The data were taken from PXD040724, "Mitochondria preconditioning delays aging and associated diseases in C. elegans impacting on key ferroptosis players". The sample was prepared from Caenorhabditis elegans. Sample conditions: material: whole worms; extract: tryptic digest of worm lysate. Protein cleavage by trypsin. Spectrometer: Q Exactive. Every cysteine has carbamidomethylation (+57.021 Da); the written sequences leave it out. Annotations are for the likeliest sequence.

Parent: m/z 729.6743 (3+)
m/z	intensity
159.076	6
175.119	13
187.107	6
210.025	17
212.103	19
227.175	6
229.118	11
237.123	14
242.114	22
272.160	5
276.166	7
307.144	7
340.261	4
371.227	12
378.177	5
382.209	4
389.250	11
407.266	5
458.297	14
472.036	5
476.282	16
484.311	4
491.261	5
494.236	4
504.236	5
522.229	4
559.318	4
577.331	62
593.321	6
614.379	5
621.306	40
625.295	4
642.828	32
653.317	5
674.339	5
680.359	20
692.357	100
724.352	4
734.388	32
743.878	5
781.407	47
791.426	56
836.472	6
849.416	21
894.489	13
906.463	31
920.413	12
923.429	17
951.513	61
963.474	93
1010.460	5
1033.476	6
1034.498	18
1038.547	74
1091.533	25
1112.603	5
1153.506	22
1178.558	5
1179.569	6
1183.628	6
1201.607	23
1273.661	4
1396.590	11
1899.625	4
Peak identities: y(1) +R (175.119), y(2) +T (276.166), y(3) +I (389.250), y(4) +S (476.282), y(5) +T (577.331), y(6) +D (692.357), y(7) +V (791.426), y(9) +GD (963.474), y(10) +A (1034.498), y(11) +G (1091.533), y(12) +S (1178.558), b(5) (621.306), b(6) +I (734.388), b(7) +D (849.416), b(10) +CSG (1153.506), b(13) +AGD (1396.590), y(5)-H2O (559.318), y(6)-H2O (674.339), internal-ID (229.118), y(12) isotope (1179.569)
Leading candidate: KMFDVIDCSGAGDVDTSITR
Confidence: almost certain
PTMs: only the fixed ones
Monoisotopic mass: 2185.9984 Da
Mass error: +1.2 ppm
Bond coverage: 14 of 19
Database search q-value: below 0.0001
Protein: Tripeptidyl-peptidase 2 (tpp-2, Q09541)
Position in protein: 112-131
Observed mass: 2186.001 Da
Residues whose order the peaks leave open: K1-V5, G12-D13